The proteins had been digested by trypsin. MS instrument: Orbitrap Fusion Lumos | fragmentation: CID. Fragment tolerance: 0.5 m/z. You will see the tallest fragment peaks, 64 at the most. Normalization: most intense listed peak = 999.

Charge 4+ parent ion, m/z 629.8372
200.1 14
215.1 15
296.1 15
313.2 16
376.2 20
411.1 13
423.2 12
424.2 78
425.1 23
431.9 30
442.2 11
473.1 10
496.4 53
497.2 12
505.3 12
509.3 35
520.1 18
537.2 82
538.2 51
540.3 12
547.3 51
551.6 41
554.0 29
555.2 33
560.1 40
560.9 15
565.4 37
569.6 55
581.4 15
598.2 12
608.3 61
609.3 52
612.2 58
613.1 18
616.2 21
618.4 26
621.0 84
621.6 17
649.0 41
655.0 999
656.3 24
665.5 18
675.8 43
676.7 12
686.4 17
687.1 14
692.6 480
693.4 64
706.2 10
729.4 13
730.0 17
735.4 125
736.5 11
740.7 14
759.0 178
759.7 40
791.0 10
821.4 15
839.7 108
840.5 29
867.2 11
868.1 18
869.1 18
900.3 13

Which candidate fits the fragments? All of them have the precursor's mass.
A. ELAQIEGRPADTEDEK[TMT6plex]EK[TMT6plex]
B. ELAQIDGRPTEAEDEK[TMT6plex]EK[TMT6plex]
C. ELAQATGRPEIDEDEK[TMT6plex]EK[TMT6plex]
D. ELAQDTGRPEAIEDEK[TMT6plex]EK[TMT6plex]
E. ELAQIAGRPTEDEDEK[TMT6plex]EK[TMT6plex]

E, sequence ELAQIAGRPTEDEDEK[TMT6plex]EK[TMT6plex].

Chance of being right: 99%
Peak annotations:
424.2,b4-H2O
431.9,y3^2+
496.4,y4^2+
537.2,b5-H2O
555.2,b5
608.3,b6-H2O
618.4,y6^2+
655.0,y13^3+
675.8,y7^2+
692.6,y14^3+
735.4,y15^3+
759.0,y16^3+
839.7,y10^2+